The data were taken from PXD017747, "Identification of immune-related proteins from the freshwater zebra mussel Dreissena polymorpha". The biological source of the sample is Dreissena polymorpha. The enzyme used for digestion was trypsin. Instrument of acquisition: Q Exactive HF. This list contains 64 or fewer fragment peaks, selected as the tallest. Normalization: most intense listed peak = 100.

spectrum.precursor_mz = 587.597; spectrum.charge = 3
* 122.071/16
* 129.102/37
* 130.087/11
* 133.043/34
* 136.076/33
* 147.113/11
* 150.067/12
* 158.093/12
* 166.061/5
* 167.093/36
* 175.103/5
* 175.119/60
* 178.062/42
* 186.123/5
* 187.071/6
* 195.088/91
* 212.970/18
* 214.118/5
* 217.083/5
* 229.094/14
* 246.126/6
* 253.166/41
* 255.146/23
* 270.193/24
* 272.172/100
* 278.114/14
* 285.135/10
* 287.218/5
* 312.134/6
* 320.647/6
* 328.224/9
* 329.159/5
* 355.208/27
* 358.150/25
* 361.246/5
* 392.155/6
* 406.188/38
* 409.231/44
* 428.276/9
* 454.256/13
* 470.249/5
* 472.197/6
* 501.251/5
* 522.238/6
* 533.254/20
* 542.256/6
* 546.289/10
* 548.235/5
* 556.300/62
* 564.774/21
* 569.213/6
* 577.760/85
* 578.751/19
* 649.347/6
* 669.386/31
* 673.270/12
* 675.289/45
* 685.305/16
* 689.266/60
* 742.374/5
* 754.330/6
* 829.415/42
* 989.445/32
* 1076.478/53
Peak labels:
m/z 175.12: y1
m/z 272.17: y2
m/z 409.23: y3
m/z 556.30: y4
m/z 669.39: y5
m/z 829.42: y6
m/z 989.45: y7
m/z 1076.48: y8
m/z 195.09: b2
m/z 358.15: b3
m/z 472.20: b4
m/z 685.31: b6
m/z 158.09: y1-NH3
m/z 255.15: y2-NH3
m/z 569.21: b5-NH3
m/z 754.33: b7-H2O
m/z 167.09: a2
m/z 186.12: NV-CO internal
m/z 214.12: NV internal
m/z 229.09: NN internal
m/z 278.11: YN internal
m/z 285.14: FH internal
m/z 392.16: YNN internal
m/z 133.04: imm C(cam)
m/z 136.08: imm Y
Plausible peptides: {"GHYNNVSC[Carbamidomethyl]C[Carbamidomethyl]LFHPR": "almost certain, 99%"}
Elemental formula: C75H109N25O21S2
Calculated monoisotopic mass: 1759.7671 Da
Explained intensity: 53%
Bonds covered: 11 of 13
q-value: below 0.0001
Organism: Dreissena polymorpha
Precursor neutral mass: 1759.769 Da
Stretches of unproven order: G1-H2, N5-V6